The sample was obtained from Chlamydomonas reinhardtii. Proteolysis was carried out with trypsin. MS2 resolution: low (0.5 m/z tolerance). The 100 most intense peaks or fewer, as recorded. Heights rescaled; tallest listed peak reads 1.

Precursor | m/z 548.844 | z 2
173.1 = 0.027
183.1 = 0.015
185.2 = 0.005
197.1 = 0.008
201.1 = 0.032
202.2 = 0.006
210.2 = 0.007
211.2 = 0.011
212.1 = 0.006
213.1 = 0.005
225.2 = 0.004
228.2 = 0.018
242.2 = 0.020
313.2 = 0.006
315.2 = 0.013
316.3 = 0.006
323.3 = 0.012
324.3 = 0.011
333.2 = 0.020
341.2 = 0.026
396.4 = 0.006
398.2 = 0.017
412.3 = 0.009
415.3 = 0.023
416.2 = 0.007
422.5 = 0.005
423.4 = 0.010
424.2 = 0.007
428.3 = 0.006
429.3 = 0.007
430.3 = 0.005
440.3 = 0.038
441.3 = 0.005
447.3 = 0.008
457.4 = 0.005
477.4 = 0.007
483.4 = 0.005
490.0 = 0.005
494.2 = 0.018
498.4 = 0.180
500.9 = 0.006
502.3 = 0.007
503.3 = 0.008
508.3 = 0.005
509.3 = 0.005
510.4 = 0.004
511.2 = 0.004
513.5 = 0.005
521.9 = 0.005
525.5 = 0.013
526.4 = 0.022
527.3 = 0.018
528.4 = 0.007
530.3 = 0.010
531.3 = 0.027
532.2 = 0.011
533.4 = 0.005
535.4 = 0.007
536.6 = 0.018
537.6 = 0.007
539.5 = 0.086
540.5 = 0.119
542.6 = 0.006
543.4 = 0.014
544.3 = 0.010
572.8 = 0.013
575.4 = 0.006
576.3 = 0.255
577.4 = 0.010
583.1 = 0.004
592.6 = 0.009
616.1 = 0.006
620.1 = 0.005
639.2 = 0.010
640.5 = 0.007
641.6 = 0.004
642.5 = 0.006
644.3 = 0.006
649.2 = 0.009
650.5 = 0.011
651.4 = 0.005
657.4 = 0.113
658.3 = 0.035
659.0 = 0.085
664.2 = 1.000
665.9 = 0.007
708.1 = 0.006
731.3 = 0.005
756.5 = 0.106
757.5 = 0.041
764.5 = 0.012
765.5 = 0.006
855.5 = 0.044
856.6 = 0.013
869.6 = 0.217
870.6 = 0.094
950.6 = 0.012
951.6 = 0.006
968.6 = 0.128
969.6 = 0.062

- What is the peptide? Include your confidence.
  KVLVLPNWK (99%)

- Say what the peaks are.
  333.2 -> y_2, 657.4 -> y_5, 756.5 -> y_6, 869.6 -> y_7, 968.6 -> y_8, 341.2 -> b_3, 440.3 -> b_4, 526.4 -> y_4-18, 441.3 -> b_4 M+1, 658.3 -> y_5 M+1, 757.5 -> y_6 M+1, 870.6 -> y_7 M+1, 969.6 -> y_8 M+1

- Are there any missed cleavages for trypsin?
  Total missed: 1 (after K1).

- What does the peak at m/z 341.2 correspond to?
  The ion at m/z 341.2 is b_3, corresponding to the first 3 residues (KVL), charge 1+.

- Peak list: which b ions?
  b3 and b4.

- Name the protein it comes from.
  Glyoxal or galactose oxidase (CHLRE_16g657250v5, A0A2K3CTA9), residues 239 to 247; number of other genes with the same peptide: 1.